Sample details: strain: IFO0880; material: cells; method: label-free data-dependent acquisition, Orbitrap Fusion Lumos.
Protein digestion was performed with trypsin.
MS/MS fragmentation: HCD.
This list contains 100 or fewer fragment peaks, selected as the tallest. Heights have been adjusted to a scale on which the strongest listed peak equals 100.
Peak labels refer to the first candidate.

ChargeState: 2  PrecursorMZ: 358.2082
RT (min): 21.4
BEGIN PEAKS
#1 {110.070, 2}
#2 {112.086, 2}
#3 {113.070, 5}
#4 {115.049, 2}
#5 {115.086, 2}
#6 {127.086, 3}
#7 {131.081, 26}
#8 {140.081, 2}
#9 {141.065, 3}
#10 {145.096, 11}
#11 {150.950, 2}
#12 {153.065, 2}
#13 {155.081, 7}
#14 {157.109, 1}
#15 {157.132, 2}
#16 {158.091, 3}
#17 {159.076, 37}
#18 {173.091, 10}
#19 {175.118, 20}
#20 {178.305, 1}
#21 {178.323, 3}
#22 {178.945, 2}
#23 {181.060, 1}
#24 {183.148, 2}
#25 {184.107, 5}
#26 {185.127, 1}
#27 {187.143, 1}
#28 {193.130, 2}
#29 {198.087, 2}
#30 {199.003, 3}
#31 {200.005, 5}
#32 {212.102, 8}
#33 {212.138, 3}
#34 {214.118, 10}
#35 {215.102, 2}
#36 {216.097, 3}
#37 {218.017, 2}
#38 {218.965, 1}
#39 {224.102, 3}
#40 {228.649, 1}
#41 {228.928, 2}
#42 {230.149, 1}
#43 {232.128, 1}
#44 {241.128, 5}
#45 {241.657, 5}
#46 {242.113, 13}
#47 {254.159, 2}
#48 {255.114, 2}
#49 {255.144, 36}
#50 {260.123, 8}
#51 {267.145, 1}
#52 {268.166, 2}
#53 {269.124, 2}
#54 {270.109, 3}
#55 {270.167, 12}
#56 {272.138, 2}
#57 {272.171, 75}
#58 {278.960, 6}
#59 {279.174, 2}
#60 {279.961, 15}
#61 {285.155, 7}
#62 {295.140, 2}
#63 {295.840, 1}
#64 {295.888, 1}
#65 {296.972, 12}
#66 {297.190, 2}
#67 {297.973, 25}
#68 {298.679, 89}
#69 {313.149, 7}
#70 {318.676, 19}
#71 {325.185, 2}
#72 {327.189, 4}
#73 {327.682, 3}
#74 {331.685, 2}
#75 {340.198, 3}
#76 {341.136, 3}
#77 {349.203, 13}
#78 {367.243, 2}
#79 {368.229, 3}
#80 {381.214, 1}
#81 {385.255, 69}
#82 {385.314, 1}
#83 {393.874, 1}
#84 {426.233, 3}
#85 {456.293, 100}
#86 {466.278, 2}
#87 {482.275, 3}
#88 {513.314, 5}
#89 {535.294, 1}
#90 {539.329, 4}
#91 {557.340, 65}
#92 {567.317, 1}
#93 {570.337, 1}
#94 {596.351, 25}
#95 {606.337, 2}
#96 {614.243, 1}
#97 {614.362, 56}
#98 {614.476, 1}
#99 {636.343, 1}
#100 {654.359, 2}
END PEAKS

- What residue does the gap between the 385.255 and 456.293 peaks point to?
  The spacing of 71.038 matches alanine (A), whose residue mass is 71.037.

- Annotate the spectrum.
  {"y(4)": 456.293, "y(6)-H2O^2": 298.679, "y(2)": 272.171, "y(3)": 385.255, "y(5)": 557.340, "y(6)": 614.362, "b(2)": 159.076, "y(2)-NH3": 255.144, "a(2)": 131.081, "y(6)-H2O": 596.351, "y(1)": 175.118, "prec-H2O^2": 349.203, "b(3)-H2O": 242.113, "y(5)-H2O^2": 270.167, "int TA-CO": 145.096, "int TA": 173.091, "b(3)": 260.123, "int TA-H2O": 155.081, "b(4)-H2O": 313.149, "y(5)-H2O": 539.329, "y(3)-NH3": 368.229, "y(1)-NH3": 158.091, "b(2)-H2O": 141.065, "b(5)-H2O": 426.233, "int AL-CO": 157.132, "y(2)-H2O": 254.159, "y(5)^2": 279.174, "y(3)-H2O": 367.243, "imm. R-NH3": 112.086, "y(4)^2": 228.649, "a(3)": 232.128, "int AL": 185.127, "y(1)-H2O": 157.109}

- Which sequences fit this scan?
  TGTALPR
Certainty: 99%

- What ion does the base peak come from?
  The peak at m/z 456.293 is assigned to y(4), which represents the last 4 residues (ALPR), charge 1+.

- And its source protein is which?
  Homoisocitrate dehydrogenase (Rt10032_c02g1223, A0A511KBA0, Rhodotorula toruloides), residues 64 to 70 (other genes whose proteins hold it: 2).

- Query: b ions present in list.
  b2 and b3.

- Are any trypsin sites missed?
  There are none.